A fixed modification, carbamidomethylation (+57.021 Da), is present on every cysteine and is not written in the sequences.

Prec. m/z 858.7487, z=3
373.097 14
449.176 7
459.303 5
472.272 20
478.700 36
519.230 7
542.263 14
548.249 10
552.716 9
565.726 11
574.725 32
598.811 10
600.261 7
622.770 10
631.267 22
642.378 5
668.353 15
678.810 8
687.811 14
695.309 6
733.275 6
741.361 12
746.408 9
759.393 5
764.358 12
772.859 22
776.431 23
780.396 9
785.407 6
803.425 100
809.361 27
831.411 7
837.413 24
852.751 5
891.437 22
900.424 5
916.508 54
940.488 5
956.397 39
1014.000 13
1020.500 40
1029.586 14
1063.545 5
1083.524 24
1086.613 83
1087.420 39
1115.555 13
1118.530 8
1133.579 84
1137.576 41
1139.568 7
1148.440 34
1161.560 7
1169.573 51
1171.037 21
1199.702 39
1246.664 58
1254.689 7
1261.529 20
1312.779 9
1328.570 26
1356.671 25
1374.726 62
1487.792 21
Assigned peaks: b4 449.176, b8^2 478.700, b5 548.249, b6 695.309, y7-17 759.393, y7 776.431, b7 809.361, p-64^3 837.413, p-18^3 852.751, y8 891.437, b8 956.397, y17^2 1014.000, y9 1020.500, y18^2 1063.545, b9 1087.420, y10-18 1115.555, y10 1133.579, y20-64^2 1137.576, y20^2 1169.573, b20^2 1171.037, y11 1246.664, b11 1328.570, y12 1374.726, y13 1487.792
Top hit: [Formyl]-AHPDVFNM[Oxidation]MLQILEDGRLTDSK (confidence 0.75)
Precursor neutral mass: 2573.224 Da

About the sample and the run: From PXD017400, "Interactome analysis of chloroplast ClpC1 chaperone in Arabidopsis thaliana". Organism: Arabidopsis thaliana. Experimental condition: material: rosette leaf, StrepTactin affinity eluate. Proteolysis: trypsin. Instrument of acquisition: Q Exactive.